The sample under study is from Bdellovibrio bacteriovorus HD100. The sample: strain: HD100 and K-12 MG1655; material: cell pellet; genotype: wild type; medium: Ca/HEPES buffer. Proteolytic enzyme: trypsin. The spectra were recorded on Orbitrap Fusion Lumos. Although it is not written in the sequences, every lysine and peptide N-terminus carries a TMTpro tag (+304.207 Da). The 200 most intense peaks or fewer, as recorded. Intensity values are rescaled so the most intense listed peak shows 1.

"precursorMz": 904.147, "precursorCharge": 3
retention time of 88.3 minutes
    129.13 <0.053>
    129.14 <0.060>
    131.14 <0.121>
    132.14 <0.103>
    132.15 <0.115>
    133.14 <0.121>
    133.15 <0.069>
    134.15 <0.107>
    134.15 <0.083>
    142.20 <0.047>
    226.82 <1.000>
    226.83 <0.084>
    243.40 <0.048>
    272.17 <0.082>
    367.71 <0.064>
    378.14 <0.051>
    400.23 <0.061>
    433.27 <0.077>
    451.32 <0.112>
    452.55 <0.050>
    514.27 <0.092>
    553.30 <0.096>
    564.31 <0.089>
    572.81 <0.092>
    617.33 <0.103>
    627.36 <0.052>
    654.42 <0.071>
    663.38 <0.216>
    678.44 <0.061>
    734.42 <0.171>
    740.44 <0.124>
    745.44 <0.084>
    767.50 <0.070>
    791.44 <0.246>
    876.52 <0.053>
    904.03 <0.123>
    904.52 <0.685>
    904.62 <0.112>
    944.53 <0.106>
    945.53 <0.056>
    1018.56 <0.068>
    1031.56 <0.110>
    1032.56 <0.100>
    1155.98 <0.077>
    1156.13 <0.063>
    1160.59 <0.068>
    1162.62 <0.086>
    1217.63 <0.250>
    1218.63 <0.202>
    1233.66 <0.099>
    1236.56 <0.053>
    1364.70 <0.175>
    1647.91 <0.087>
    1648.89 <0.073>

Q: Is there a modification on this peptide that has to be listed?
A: No, there is none to report.

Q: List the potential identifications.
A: QMVAGLNSGALFGESGFLLNQPR
Probability correct: 99%

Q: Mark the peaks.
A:
- 129.13: reporter
- 129.14: reporter
- 131.14: reporter
- 132.14: reporter
- 132.15: reporter
- 133.14: reporter
- 133.15: reporter
- 134.15: reporter
- 134.15: reporter
- 272.17: y2
- 400.23: y3
- 433.27: b1
- 514.27: y4
- 564.31: b2
- 627.36: y5
- 663.38: b3
- 734.42: b4
- 740.44: y6
- 791.44: b5
- 944.53: y8
- 945.53: y8 iso1
- 1018.56: b7
- 1031.56: y9
- 1032.56: y9 iso1
- 1162.62: b9
- 1217.63: y11
- 1218.63: y11 iso1
- 1233.66: b10
- 1364.70: y12